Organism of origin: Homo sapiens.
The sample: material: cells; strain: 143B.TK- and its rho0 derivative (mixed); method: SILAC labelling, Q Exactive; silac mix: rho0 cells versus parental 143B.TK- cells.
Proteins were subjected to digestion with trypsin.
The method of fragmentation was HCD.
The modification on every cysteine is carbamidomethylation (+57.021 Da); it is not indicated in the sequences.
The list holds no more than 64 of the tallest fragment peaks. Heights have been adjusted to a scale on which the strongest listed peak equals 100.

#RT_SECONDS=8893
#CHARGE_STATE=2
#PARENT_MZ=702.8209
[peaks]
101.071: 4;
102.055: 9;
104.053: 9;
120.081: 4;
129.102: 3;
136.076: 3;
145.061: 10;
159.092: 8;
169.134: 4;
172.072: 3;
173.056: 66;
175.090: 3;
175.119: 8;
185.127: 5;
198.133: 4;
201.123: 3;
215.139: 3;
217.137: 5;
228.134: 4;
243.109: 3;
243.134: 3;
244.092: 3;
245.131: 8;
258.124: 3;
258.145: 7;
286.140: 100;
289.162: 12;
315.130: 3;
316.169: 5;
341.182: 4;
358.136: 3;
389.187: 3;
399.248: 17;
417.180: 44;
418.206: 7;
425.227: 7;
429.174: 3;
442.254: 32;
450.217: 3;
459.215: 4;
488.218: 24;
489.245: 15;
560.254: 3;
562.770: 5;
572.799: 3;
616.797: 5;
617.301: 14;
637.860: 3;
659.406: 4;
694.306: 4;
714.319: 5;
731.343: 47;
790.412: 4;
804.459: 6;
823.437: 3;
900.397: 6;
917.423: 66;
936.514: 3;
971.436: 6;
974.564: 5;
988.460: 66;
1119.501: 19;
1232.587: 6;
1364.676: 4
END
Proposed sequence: [+43.0058]-ELMAWNQAENR
Estimated probability: 0.99
Molecular formula: C58H89N19O20S | Mass error: +1.5 ppm | Share of listed intensity explained: 80% | Cleavages seen: 10 of 10 | Protein: Small ribosomal subunit protein mS26 (MRPS26, Q9BYN8) | Order not shown by the fragments: none
Explained peaks:
101.071	Q immonium
102.055	E immonium
104.053	M immonium
145.061	a1
159.092	W immonium
173.056	b1
175.119	y1
217.137	internal LM-CO
243.109	internal NQ
244.092	internal EN
245.131	internal LM
258.124	internal AW
258.145	a2
286.140	b2
289.162	y2
315.130	internal AEN
316.169	internal LMA
389.187	a3
417.180	b3
418.206	y3
459.215	y7^2
488.218	b4
489.245	y4
560.254	y9^2
616.797	y10^2
617.301	y5
694.306	precursor-NH3^2
714.319	y6-NH3
731.343	y6
900.397	y7-NH3
917.423	y7
971.436	y8-NH3
988.460	y8
1119.501	y9
1232.587	y10